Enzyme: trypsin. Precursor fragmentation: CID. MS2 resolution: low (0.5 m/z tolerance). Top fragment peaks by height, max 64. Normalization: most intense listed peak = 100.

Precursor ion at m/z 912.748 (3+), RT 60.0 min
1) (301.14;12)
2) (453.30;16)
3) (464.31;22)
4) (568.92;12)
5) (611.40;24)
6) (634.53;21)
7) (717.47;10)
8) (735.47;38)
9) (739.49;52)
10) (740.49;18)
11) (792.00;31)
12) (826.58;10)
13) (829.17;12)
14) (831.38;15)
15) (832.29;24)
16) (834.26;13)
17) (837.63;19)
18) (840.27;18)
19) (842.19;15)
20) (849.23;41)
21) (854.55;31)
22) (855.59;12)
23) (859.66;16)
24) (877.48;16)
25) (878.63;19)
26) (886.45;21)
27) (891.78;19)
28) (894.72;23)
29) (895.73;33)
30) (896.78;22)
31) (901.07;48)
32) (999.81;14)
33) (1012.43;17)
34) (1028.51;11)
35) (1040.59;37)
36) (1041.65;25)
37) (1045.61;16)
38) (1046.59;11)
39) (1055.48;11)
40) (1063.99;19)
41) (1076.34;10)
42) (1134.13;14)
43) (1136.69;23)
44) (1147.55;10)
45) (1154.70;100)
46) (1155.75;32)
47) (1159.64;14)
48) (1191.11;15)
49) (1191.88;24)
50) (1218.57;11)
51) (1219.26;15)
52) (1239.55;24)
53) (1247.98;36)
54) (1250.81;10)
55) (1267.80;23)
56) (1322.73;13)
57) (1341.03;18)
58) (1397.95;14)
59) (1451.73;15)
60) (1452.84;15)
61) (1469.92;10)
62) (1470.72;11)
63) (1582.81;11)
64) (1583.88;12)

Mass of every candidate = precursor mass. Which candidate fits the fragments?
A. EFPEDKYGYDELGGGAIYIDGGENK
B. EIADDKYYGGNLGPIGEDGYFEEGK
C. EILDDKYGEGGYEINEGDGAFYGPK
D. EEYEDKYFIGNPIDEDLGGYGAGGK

EILDDKYGEGGYEINEGDGAFYGPK (C).

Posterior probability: 99%
Peak annotations:
453.30,b4-H2O
464.31,y4
611.40,y5
634.53,y12^2+
735.47,b13^2+
739.49,y7
740.49,y7 iso1
792.00,b14^2+
832.29,y23^3+
837.63,y16^2+
849.23,b15^2+
854.55,y8
855.59,y8 iso1
877.48,b7
999.81,b18^2+
1012.43,y19^2+
1040.59,y10
1041.65,y10 iso1
1045.61,b9-H2O
1076.34,y20^2+
1154.70,y11
1155.75,y11 iso1
1159.64,b11-H2O
1191.11,y22^2+
1218.57,b22^2+
1247.98,y23^2+
1267.80,y12
1322.73,b12-H2O
1451.73,b13-H2O
1452.84,b13-H2O iso1
1582.81,b14
1583.88,b14 iso1